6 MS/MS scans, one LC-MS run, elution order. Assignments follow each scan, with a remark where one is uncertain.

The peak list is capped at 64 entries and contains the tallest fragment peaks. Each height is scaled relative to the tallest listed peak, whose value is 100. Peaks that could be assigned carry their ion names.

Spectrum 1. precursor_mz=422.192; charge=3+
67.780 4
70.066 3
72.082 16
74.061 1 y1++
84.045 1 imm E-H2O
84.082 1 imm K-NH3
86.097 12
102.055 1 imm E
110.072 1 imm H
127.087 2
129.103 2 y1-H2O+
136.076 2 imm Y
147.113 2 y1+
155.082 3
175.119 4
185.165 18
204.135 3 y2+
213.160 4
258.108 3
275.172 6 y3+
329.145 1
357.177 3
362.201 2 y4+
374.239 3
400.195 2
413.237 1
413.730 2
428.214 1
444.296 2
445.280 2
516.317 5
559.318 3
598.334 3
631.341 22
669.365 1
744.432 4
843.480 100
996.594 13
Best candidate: TWHDYEASAGK, 90%
Cleavages seen: 4 of 10
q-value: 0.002
Precursor neutral mass: 1263.554 Da
Residues whose order the peaks leave open: T1-A7

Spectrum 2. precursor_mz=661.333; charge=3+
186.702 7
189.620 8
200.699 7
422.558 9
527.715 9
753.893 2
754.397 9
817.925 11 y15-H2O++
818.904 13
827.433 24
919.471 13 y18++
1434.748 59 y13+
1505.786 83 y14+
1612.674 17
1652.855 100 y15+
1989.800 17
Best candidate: SGGGAFANINRPVSGPTHDK, 60%; something unlisted, 40%
Precursor neutral mass: 1980.977 Da

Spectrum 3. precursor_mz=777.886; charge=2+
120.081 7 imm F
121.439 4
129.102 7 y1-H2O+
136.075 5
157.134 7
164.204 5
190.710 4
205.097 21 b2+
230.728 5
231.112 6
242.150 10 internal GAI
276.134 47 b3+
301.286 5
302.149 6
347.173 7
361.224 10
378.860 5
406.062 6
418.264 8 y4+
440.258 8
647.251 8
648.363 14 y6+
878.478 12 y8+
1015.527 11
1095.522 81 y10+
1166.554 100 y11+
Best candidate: FGAIAGC(+57.02)MVTEGTIK, 99%
Cleavages seen: 7 of 14
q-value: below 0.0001
Precursor neutral mass: 1553.757 Da
Residues whose order the peaks leave open: F1-G2, G6-C7, M8-V9, T10-E11, G12-K15

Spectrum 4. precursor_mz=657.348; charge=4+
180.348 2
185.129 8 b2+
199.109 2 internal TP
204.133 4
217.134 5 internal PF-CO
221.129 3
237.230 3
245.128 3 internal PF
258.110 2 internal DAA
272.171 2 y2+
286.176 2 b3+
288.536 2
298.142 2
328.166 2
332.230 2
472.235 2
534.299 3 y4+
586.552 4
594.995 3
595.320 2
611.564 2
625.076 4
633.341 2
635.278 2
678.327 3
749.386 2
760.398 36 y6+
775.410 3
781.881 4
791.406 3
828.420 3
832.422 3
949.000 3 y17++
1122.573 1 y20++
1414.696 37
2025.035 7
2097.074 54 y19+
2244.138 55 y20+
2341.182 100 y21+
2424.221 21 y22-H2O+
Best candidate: LATPFAEDAALRLSSVSHPEYVPR, 90%
Cleavages seen: 8 of 23
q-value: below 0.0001
Precursor neutral mass: 2625.363 Da
Residues whose order the peaks leave open: L1-A2, A6-E7, D8-H18, P19-E20, Y21-V22, P23-R24

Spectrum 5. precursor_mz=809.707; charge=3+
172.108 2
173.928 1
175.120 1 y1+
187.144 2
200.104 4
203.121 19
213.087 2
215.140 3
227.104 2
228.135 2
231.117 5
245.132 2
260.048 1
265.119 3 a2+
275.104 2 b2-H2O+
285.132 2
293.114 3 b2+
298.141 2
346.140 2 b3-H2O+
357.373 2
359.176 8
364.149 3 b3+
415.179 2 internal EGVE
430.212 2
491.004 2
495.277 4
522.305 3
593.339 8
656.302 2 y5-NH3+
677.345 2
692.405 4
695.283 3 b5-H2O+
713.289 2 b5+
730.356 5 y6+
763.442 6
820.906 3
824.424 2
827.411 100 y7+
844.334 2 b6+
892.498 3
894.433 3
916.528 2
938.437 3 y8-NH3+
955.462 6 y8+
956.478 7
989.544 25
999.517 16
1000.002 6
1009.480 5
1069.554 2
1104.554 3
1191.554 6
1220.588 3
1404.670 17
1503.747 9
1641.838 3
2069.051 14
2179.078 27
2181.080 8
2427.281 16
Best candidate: EYAYWMEGVETLQPGQQNQR, 90%
Cleavages seen: 8 of 19
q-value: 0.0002
Precursor neutral mass: 2426.099 Da
Residues whose order the peaks leave open: E1-Y2, Y4-W5, E7-L12, G15-Q19
Apparently also in the isolation window: MVQAPIFHVNADDPEAVAFVTR/3 at m/z 809.74, with 231.117 [b2+], 359.176 [b3+], 430.212 [b4+], 522.305 [y4+], 593.339 [y5+], 692.405 [y6+], 763.442 [y7+], 989.544 [y9+], 1404.670 [y13+], 1503.747 [y14+], 2069.051 [y19+]

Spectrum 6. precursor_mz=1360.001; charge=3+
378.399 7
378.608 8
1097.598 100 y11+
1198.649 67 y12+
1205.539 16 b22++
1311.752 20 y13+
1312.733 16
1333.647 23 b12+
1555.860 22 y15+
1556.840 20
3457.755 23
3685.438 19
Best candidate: YVIGHLC(+57.02)SSSTQPASDIYEDEGILMITPAATAPELTAR, 60%; something unlisted, 40%
Precursor neutral mass: 4076.981 Da

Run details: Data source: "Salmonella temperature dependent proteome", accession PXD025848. Sample: Salmonella enterica subsp. enterica serovar Typhimurium str. 14028S. Experimental condition: strain: 14028s (NCTC 12023); genotype: wild type; material: whole cell lysate; treatment: growth temperature 20 °C; medium: LB medium. The enzyme used for digestion was trypsin. These spectra were measured on Q Exactive.